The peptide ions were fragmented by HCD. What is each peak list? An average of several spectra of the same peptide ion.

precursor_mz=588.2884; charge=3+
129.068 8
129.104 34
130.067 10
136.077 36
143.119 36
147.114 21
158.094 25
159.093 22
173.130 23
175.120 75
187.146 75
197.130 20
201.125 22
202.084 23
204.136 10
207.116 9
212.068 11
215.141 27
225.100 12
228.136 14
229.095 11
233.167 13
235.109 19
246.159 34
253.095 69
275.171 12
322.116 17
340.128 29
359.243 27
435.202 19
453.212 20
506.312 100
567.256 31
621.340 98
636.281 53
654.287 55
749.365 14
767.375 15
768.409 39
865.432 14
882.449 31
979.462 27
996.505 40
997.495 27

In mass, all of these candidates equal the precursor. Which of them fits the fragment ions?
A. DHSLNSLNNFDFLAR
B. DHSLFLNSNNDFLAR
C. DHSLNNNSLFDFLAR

Candidate A. The b and y ion matches total 14 for A, 8 for B and 10 for C.

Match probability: 99%
What each peak is: 158.094: y1-NH3 | 173.130: internal-SL-CO | 175.120: y1 | 201.125: internal-SL | 202.084: internal-NS | 225.100: a2 | 228.136: internal-LN | 229.095: internal-NN | 246.159: y2 | 253.095: b2 | 322.116: b3-H2O | 340.128: b3 | 359.243: y3 | 435.202: b4-H2O | 453.212: b4 | 506.312: y4 | 567.256: b5 | 621.340: y5 | 636.281: b6-H2O | 654.287: b6 | 749.365: b7-H2O | 767.375: b7 | 768.409: y6 | 865.432: y7-NH3 | 882.449: y7 | 979.462: y8-NH3 | 996.505: y8 | 997.495: y8 13C